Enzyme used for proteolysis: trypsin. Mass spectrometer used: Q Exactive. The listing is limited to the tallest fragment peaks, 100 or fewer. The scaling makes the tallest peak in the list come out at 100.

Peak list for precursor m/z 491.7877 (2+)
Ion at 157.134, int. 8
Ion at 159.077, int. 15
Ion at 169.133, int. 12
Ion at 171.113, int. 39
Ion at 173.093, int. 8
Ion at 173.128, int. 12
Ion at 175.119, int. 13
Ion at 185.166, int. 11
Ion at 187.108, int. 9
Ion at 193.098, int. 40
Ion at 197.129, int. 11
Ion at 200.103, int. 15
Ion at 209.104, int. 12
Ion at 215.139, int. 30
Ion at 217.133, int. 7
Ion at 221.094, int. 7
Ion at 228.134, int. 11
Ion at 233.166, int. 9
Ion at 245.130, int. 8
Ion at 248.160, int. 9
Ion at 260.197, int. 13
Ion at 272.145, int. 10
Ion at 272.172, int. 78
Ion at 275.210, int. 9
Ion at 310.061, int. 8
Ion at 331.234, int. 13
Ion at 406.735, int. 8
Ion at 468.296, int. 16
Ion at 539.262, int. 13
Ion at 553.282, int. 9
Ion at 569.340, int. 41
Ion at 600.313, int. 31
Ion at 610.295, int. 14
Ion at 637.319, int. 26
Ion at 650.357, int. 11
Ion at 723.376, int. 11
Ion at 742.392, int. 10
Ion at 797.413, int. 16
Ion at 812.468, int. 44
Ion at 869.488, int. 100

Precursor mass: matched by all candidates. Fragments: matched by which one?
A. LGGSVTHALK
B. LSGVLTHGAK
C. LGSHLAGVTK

Candidate A, LGGSVTHALK. For the b and y ions, the match counts are 10 for A, 1 for B and 5 for C.

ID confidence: very strong
Annotation:
260.20,y2
331.23,y3
468.30,y4
569.34,y5
812.47,y8
406.74,y8++
869.49,y9
171.11,b2
228.13,b3
723.38,b8